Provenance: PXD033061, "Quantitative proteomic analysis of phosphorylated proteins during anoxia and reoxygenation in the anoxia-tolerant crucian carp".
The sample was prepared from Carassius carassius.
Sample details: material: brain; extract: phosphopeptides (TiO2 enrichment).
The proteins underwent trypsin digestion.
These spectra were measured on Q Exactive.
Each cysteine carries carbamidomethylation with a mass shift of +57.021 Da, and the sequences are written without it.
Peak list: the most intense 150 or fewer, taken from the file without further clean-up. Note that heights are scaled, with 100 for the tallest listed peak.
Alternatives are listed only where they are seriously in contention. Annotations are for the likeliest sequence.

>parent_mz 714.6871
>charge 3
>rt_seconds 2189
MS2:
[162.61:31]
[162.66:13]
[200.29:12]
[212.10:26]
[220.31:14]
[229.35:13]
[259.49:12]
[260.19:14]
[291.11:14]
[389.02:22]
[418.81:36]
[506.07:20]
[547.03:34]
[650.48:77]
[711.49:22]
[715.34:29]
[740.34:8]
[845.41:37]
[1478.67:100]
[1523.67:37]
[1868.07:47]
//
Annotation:
212.10,b2
260.19,y2
1478.67,y12
1523.67,b13-NH3
ID: NPNKPLPEDNEEYRDALK (about even)
Measured neutral mass: 2141.039 Da